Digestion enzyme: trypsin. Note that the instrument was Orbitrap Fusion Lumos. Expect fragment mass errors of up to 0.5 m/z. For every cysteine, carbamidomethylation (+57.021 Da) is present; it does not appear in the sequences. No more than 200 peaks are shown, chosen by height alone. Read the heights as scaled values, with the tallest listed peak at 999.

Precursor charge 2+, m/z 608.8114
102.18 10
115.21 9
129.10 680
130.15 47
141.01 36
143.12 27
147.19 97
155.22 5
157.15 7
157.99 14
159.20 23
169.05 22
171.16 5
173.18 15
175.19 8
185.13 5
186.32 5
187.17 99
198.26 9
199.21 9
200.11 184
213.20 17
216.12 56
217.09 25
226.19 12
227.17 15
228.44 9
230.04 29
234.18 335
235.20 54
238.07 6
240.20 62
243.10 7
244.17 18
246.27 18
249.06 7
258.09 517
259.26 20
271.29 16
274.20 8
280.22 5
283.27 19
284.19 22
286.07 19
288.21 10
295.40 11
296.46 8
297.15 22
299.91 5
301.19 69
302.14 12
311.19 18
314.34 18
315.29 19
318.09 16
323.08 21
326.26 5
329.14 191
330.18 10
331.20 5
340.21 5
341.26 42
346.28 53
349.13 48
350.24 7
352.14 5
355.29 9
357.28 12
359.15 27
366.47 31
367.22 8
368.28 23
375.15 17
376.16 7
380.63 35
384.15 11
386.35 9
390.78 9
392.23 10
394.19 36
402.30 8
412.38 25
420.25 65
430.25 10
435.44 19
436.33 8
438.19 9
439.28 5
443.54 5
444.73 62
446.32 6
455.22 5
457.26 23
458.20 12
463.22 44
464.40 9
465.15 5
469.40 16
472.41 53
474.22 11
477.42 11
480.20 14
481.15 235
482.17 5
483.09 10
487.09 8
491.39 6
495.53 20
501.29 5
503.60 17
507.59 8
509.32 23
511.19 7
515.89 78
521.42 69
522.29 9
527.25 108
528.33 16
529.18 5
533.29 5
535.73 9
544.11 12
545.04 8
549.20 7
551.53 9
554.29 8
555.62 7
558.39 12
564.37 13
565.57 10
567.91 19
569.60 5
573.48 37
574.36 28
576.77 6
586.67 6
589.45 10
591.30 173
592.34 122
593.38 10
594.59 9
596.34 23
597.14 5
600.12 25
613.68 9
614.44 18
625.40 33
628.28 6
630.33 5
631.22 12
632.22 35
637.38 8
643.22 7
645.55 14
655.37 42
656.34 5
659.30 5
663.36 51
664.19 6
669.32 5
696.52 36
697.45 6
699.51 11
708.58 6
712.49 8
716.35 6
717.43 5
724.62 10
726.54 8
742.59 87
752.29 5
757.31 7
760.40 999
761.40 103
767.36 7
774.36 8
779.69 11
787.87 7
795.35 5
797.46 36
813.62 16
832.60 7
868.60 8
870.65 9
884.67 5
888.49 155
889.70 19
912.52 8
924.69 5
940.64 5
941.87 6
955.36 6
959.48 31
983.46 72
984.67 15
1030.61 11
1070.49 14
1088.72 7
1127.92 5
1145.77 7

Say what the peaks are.
y1 +K 147.19 | y2 +S 234.18 | y3 +D 349.13 | y4 +A 420.25 | y5 +T 521.42 | y6 +A 592.34 | y7 +A 663.36 | y8 +P 760.40 | y9 +K 888.49 | y10 +A 959.48 | y11++ +A 515.89 | y12++ +D 573.48 | b2 +AD 187.17 | b3 +A 258.09 | b4 +A 329.14 | b5 +K 457.26 | b7 +PA 625.40 | b8 +A 696.52 | b9 +T 797.46 | b11 +AD 983.46 | y1-H2O 129.10 | y2-H2O 216.12 | b2-H2O 169.05 | b3-H2O 240.20 | a2 159.20 | a4 301.19 | y3 iso1 350.24 | y5 iso1 522.29 | y6 iso1 593.38 | y7 iso1 664.19 | b8 iso1 697.45 | y8 iso1 761.40

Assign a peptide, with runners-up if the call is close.
ADAAKPAATADSK, 99%

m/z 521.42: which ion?
At m/z 521.42: y5, corresponding to the last 5 residues (TADSK), charge 1+.

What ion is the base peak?
The peak at m/z 760.40 belongs to y8, i.e. the last 8 residues (PAATADSK), charge 1+.